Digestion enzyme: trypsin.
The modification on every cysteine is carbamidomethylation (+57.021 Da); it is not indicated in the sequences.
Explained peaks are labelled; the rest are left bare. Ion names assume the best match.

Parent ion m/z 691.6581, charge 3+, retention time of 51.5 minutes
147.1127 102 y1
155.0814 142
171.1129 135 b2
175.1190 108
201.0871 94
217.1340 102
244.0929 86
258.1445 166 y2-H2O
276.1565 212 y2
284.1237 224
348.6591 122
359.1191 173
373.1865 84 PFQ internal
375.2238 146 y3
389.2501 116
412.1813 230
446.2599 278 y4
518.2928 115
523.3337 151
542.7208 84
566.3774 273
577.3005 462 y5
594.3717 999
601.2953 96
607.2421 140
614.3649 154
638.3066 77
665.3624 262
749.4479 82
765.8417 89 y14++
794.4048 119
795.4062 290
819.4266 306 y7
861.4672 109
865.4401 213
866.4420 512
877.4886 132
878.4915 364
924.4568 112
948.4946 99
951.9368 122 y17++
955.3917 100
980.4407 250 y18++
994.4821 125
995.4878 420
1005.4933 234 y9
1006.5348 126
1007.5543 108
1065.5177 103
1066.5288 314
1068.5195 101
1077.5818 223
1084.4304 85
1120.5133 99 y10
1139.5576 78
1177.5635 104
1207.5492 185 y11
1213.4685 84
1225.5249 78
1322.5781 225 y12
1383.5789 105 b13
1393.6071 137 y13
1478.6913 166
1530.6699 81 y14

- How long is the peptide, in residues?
  A total of 19 residues.

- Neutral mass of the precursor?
  2071.952 Da. Working: subtract the proton mass 1.00728 from the m/z, then multiply by 3.

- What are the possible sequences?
  #1 LGPFQHAN[+0.9840]SDGEEIMAVEK: near certain, 98%

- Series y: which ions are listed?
  y1, y2, y3, y4, y5, y7, y9, y10, y11, y12, y13, y14, y17 and y18.

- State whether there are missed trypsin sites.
  Zero.